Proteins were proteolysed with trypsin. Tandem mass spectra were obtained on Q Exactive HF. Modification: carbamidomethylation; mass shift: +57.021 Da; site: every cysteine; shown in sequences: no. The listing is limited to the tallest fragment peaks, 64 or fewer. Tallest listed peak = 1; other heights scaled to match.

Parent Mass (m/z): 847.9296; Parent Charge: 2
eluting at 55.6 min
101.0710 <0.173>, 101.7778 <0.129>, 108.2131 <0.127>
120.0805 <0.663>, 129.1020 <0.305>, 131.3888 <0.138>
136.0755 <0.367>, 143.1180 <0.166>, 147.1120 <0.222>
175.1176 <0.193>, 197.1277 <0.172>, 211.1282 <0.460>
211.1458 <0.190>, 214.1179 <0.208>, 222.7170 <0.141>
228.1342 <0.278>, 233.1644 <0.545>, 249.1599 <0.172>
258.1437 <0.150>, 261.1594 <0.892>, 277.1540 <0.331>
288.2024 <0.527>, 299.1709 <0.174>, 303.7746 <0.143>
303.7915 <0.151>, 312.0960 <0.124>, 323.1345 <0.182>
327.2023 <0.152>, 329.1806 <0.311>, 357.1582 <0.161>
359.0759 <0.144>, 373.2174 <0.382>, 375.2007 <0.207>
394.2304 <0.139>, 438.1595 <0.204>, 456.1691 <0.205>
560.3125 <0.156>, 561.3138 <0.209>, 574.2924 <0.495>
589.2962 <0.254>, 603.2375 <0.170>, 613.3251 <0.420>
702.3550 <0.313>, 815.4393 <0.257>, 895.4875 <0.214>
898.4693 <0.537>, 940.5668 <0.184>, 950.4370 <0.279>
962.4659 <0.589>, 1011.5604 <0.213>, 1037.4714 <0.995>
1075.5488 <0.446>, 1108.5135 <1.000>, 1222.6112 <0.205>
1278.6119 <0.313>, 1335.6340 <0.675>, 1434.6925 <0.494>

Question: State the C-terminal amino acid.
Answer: R (arginine).

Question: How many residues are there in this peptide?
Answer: Its length is 16 residues.

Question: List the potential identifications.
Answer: IFVGGLASTTTEDDIR 90%

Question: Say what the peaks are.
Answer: 1108.5135 y10; 1037.4714 y9; 261.1594 b2; 1335.6340 y13; 120.0805 immonium F; 233.1644 a2; 288.2024 y2; 1434.6925 y14; 1278.6119 y12; 329.1806 int(GLAS); 950.4370 y8; 228.1342 int(GGL); 214.1179 int(VGG); 175.1176 y1; 299.1709 int(GGLA); 327.2023 int(VGGL)

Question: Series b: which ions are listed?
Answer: b2.

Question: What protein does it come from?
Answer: Heterogeneous nuclear ribonucleoprotein A1-like 2 isoform X1 (LOC116303248, A0A6P8IQS4, Actinia tenebrosa), residues 99 to 114.